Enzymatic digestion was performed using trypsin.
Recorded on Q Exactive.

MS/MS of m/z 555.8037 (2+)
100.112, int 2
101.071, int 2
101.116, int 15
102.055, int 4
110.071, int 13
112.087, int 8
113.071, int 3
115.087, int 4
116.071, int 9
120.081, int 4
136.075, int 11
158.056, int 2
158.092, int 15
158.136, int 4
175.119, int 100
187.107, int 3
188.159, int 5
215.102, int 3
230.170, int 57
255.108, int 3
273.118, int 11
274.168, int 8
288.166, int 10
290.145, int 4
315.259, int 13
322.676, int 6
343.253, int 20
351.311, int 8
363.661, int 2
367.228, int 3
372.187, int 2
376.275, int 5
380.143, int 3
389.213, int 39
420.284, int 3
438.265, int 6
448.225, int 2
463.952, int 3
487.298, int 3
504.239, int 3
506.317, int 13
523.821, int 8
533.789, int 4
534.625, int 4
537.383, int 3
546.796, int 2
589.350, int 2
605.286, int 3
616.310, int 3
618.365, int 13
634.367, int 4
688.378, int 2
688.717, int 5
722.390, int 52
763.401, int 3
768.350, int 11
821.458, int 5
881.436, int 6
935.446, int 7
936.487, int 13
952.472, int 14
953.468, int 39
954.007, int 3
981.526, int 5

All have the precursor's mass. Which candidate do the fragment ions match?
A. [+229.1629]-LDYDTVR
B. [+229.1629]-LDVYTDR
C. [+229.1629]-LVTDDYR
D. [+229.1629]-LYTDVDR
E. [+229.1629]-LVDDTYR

D, that is, [+229.1629]-LYTDVDR.

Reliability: secure
Matched peaks: 175.119 y1 | 230.170 tag ion | 722.390 b4 | 389.213 y3 | 343.253 b1 | 158.092 y1-NH3 | 936.487 b6 | 506.317 b2 | 315.259 a1 | 768.350 y6 | 273.118 y2-NH3 | 136.075 Y immonium | 112.087 R-NH3 immonium | 821.458 b5 | 290.145 y2 | 187.107 internal DV-CO | 380.143 internal YTD | 605.286 y5 | 215.102 internal DV | 504.239 y4 | 589.350 b3-H2O | 372.187 y3-NH3 | 546.796 p-H2O++